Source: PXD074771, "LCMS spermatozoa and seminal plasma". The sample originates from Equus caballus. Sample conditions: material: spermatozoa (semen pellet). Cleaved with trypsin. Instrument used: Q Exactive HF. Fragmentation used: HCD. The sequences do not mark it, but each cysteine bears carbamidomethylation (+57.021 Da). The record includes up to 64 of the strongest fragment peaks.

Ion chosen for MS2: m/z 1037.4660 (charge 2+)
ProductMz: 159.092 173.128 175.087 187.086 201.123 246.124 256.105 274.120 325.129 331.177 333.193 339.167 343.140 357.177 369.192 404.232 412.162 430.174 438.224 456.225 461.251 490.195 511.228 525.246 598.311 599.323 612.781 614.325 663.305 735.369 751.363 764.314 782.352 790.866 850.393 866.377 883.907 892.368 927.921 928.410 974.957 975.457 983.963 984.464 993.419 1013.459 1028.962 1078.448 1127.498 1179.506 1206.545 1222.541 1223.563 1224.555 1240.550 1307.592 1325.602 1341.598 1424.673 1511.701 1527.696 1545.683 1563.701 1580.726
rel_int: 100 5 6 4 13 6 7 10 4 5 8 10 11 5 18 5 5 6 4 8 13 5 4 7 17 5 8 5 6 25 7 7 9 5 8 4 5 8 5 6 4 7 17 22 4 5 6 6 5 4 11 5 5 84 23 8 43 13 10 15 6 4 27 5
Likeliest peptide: unknown
Observed mass: 2072.917 Da